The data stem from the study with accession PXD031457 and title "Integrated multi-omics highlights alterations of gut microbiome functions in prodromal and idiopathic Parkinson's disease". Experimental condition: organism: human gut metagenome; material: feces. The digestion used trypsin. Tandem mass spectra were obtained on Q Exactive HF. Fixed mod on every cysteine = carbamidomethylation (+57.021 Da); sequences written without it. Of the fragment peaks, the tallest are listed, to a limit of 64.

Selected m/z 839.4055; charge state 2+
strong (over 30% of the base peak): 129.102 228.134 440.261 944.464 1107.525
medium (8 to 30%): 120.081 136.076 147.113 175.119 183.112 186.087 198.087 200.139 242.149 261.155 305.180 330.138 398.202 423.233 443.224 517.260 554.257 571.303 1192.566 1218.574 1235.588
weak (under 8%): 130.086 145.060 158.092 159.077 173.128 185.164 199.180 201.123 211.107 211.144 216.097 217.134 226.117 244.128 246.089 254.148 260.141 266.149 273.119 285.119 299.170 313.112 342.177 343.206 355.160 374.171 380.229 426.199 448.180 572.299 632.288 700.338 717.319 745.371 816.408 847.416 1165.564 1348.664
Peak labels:
175.119,y1 +R
343.206,y3 +PA
440.261,y4 +P
571.303,y5 +M
700.338,y6 +E
847.416,y7 +F
944.464,y8 +P
554.257,y9++ +Y
1235.588,y10 +Q
1348.664,y11 +L
145.060,b2 +GS
216.097,b3 +A
330.138,b4 +N
443.224,b5 +L
1107.525,b10
158.092,y1-NH3
423.233,y4-NH3
1218.574,y10-NH3
198.087,b3-H2O
313.112,b4-NH3
426.199,b5-NH3
717.319,b7-NH3
159.077,int(SA)
186.087,int(AN)
200.139,int(NL-CO)
228.134,int(NL)
242.149,int(LQ)
266.149,int(PPA)
273.119,int(SAN)
299.170,int(ANL)
374.171,int(PFE)
120.081,imm. F
136.076,imm. Y
Top hit: GSANLQYPFEMPPAR 0.99
Modified residues: none | Formula: C75H112N20O22S | Theoretical neutral mass: 1676.7981 Da | Mass error: -1.0 ppm | Intensity explained: 69% | Bonds covered: 12 of 14